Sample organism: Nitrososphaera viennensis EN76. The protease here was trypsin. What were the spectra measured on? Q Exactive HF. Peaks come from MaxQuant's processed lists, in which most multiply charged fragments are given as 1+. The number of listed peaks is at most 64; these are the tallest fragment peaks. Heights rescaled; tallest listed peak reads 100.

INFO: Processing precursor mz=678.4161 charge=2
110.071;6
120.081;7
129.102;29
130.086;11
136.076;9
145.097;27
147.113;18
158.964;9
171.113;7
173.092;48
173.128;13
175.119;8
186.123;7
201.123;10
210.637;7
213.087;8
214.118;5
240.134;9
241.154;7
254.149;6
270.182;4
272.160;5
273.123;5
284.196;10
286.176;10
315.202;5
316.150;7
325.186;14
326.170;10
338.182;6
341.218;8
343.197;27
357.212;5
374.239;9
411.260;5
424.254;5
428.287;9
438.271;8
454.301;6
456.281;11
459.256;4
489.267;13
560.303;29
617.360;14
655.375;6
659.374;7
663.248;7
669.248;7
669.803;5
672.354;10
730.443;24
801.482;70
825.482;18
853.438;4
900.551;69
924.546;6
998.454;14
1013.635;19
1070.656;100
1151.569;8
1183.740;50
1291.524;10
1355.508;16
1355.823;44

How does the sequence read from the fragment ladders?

The precursor ion (m/z 678.4161, charge 2+) has a neutral mass of 1354.818 Da.

y ladder, read from the C-terminal end, beginning with water plus a proton (19.018):
y1 147.113: +128.095 = K
y3 374.239: +227.126 = a gap that could be A + R, or L/I + N, or Q + V
y4 489.267: +115.028 = D
y5 617.360: +128.093 = K
y6 730.443: +113.083 = L/I
y7 801.482: +71.039 = A
y8 900.551: +99.069 = V
y9 1013.635: +113.084 = L/I
y10 1070.656: +57.021 = G
y11 1183.740: +113.084 = L/I
Interval from the last y ion to the full peptide (MH+): 172.08 = a gap that could be A + T

Reading from the N-terminal end, the b series starts at a proton (1.007):
b2 173.092: +172.085 = a gap that could be A + T
b3 286.176: +113.084 = L/I
b4 343.197: +57.021 = G
b5 456.281: +113.084 = L/I

Together the steps give [172.085]LGLVALKD[227.126]K, with each open stretch written as its mass. Leu and Ile weigh the same, so both are written L.

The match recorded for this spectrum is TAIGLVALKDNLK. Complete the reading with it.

The gap of 172.085 is TA, calculated 172.085.
The gap of 227.126 is NL, calculated 227.127.
Peptide mass: 1354.818 Da (calculated).

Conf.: 0.99
Labelled peaks: 147.113 (y1), 374.239 (y3), 489.267 (y4), 617.360 (y5), 730.443 (y6), 801.482 (y7), 900.551 (y8), 1013.635 (y9), 1070.656 (y10), 1183.740 (y11), 173.092 (b2), 286.176 (b3), 343.197 (b4), 456.281 (b5), 129.102 (y1-H2O), 130.086 (y1-NH3), 357.212 (y3-NH3), 325.186 (b4-H2O), 438.271 (b5-H2O), 145.097 (a2), 315.202 (a4), 428.287 (a5), 1355.823 (precursor), 171.113 (int. IG), 270.182 (int. GLV), 284.196 (int. IGL), 341.218 (int. GLVA)